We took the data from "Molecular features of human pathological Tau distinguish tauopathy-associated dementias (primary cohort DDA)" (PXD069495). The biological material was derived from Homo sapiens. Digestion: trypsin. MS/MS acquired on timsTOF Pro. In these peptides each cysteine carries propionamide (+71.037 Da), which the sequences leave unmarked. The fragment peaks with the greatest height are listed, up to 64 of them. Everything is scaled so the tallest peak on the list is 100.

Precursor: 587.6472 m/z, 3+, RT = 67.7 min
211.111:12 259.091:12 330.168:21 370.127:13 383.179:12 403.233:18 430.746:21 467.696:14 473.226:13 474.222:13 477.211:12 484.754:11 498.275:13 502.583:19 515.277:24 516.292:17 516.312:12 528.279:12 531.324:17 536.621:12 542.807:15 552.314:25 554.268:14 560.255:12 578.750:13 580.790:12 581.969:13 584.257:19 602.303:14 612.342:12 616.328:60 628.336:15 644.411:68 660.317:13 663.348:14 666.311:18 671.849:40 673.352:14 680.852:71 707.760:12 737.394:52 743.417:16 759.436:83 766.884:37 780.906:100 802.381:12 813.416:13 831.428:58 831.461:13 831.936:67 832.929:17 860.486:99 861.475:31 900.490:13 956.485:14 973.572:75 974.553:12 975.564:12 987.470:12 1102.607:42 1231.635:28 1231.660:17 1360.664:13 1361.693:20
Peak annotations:
mz,ion
259.091,int. EE
330.168,int. SLE
430.746,y7++
473.226,int. EELT
531.324,y4+
542.807,y9-H2O++
581.969,prec-NH3+++
616.328,y10++
644.411,y5+
671.849,y11-H2O++
680.852,y11++
737.394,y12++
759.436,y6+
780.906,y13++
831.428,y14++
831.936,y14++ isotope
860.486,y7+
973.572,y8+
1102.607,y9+
1231.660,y10+
Best hit: VTSLEEELTDLRVEK, firm
Modifications: none
Molecular formula: C75H129N19O29
Calculated monoisotopic mass: 1759.9204 Da
Bonds covered: 11 of 14
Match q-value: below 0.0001
Protein: FK506-binding protein 15 (FKBP15, Q5T1M5)
Location: 722-736
Organism: Homo sapiens
Measured neutral mass: 1759.920 Da